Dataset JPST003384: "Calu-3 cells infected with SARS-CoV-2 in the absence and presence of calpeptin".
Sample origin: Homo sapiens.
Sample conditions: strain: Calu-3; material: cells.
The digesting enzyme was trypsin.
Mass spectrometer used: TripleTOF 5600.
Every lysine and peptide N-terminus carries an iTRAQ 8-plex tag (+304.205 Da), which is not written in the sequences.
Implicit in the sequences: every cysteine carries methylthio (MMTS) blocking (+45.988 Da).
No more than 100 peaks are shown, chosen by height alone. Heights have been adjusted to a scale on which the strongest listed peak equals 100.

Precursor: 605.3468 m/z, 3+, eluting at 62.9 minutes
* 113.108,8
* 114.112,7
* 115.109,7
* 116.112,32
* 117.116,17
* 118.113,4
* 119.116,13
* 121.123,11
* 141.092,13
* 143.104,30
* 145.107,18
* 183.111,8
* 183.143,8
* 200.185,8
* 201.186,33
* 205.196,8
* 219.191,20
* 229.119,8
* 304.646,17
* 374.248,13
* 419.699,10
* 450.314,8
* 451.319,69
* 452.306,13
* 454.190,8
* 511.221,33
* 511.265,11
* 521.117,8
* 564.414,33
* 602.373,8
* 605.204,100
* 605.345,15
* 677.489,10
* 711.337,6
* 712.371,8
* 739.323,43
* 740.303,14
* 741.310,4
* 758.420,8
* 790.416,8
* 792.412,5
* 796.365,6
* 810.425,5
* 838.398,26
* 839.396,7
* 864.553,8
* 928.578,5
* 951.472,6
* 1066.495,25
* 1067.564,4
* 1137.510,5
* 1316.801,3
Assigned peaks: y1 (451.319) | y3 (677.489) | b2 (511.221) | b4 (739.323) | b5 (838.398) | b6 (951.472) | b7 (1066.495) | p+++ (605.345) | reporter (113.108) | reporter (114.112) | reporter (115.109) | reporter (116.112) | reporter (117.116) | reporter (118.113) | reporter (119.116) | reporter (121.123) | b5 isotope (839.396)
ID: CGPMVLDALIK (confidence 99%)
Monoisotopic mass: 1813.0125 Da
Precursor mass error: +3.3 ppm
Intensity explained: 42%
Backbone bonds with an ion: 7 of 10
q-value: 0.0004
Organism: Homo sapiens